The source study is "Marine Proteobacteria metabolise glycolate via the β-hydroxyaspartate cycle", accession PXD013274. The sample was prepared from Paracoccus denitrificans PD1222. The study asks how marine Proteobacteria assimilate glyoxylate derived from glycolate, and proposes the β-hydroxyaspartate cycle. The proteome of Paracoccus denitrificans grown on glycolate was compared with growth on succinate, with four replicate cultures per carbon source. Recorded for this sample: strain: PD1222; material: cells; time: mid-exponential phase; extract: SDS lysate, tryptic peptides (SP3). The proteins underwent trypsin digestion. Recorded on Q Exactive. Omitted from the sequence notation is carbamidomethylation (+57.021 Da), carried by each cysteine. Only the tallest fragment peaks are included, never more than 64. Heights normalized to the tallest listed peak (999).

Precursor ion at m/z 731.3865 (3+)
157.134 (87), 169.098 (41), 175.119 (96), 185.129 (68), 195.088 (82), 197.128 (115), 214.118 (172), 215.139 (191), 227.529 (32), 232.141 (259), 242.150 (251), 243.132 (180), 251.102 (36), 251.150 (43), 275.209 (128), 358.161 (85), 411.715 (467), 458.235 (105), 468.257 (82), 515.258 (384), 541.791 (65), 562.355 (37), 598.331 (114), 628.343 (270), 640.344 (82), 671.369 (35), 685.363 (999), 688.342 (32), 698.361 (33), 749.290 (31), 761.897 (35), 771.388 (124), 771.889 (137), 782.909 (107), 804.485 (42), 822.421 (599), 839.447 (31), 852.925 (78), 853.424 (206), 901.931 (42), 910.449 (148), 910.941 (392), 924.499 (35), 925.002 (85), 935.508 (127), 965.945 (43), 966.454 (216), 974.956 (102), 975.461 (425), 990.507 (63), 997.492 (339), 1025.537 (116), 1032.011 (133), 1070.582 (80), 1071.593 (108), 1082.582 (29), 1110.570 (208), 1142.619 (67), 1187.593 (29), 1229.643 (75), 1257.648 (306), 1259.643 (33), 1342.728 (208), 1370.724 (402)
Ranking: {"AAAMGLRPGGDIFIHGLGPEGR": 0.99}
Modifications: none
Calculated mass: 2191.1320 Da
Precursor mass error: +2.6 ppm
Matched intensity: 59%
Bonds covered: 15 of 21
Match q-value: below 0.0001
Neutral mass: 2191.138 Da
Order not fixed by the main ion series: G5-L6, P8-D11, P19-E20
Matched peaks: y1 = 175.119 | int(HG) = 195.088 | b3 = 214.118 | y2 = 232.141 | int(IH) = 251.150 | y8^2 = 411.715 | y4 = 458.235 | y9^2 = 468.257 | b6 = 515.258 | y10^2 = 541.791 | y11^2 = 598.331 | y6 = 628.343 | b7 = 671.369 | y7 = 685.363 | b16^2 = 782.909 | y8 = 822.421 | b17^2 = 839.447 | y18^2 = 924.499 | y9 = 935.508 | b11 = 997.492 | y20^2 = 1025.537 | y10 = 1082.582 | b12 = 1110.570 | a13 = 1229.643 | b13 = 1257.648 | a14 = 1342.728 | b14 = 1370.724
Probably co-isolated: GALEDYFDHAHELESSLKK (3+, m/z 730.36): b3 = 242.150 | y2 = 275.209 | y5 = 562.355 | y7 = 804.485 | y9 = 1070.582